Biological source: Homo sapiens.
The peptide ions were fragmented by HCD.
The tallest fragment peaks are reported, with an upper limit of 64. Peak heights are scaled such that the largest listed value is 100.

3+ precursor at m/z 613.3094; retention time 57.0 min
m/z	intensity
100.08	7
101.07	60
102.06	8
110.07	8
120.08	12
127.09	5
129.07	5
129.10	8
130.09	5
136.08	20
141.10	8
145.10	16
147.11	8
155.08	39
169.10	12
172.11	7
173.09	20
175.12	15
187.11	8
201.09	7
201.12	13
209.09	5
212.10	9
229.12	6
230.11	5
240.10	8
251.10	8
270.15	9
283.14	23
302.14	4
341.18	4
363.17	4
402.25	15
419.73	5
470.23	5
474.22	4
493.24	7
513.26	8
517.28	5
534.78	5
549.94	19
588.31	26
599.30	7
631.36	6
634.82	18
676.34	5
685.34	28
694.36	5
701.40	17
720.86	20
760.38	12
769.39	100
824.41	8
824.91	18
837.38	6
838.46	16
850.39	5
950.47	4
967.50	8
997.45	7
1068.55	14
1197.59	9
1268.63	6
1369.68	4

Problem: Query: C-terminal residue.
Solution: Arginine, R.

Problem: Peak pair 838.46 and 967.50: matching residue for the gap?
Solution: Gap of 129.04 observed, consistent with residue mass 129.04 for glutamine (Q) with deamidation.

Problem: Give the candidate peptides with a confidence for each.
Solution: ATQPATAETQ[+0.9840]HIADQVR (near certain)

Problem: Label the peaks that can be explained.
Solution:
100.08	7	unassigned
101.07	60	Imm-Q
102.06	8	Imm-E
110.07	8	Imm-H
120.08	12	unassigned
127.09	5	unassigned
129.07	5	unassigned
129.10	8	unassigned
130.09	5	unassigned
136.08	20	unassigned
141.10	8	internal PA-28
145.10	16	a2
147.11	8	unassigned
155.08	39	b2-18
169.10	12	internal PA
172.11	7	unassigned
173.09	20	b2
175.12	15	y1
187.11	8	unassigned
201.09	7	internal AE
201.12	13	unassigned
209.09	5	unassigned
212.10	9	internal TQ-18
229.12	6	unassigned
230.11	5	internal TQ
240.10	8	unassigned
251.10	8	unassigned
270.15	9	internal PAT
283.14	23	b3-18
302.14	4	internal TAE
341.18	4	internal PATA
363.17	4	unassigned
402.25	15	y3
419.73	5	y7(2+)
470.23	5	internal PATAE
474.22	4	unassigned
493.24	7	unassigned
513.26	8	y14(3+)
517.28	5	y4
534.78	5	y9(2+)
549.94	19	unassigned
588.31	26	y5
599.30	7	y10(2+)
631.36	6	unassigned
634.82	18	y11(2+)
676.34	5	y12-18(2+)
685.34	28	y12(2+)
694.36	5	unassigned
701.40	17	y6
720.86	20	y13(2+)
760.38	12	y14-18(2+)
769.39	100	y14(2+)
824.41	8	y15-18(2+)
824.91	18	y15-17(2+)
837.38	6	unassigned
838.46	16	y7
850.39	5	unassigned
950.47	4	y8-17
967.50	8	y8
997.45	7	unassigned
1068.55	14	y9
1197.59	9	y10
1268.63	6	y11
1369.68	4	y12